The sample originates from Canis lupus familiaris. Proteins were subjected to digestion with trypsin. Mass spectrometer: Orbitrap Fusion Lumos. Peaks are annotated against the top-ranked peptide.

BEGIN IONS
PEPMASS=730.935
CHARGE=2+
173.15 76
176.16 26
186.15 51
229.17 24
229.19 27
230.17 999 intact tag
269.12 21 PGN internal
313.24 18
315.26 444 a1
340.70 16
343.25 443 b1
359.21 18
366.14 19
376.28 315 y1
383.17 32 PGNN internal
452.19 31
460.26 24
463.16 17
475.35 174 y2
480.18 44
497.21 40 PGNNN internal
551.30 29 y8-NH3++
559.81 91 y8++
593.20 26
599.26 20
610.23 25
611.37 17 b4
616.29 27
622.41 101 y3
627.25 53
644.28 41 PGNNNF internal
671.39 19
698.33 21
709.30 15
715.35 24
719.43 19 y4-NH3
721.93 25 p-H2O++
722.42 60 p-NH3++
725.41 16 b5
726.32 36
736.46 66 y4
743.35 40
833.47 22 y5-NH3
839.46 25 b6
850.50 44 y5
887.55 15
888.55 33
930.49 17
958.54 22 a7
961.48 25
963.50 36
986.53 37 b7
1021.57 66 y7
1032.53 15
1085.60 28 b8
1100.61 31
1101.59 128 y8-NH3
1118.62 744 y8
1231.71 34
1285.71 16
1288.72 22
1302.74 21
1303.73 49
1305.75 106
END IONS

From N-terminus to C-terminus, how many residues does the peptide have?
9 residues.

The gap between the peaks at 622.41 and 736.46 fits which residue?
The peaks are 114.05 apart, matching asparagine (N) with residue mass 114.04.

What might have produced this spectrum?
{"(tmt)-IPGNNNFVK(tmt)": "99%"}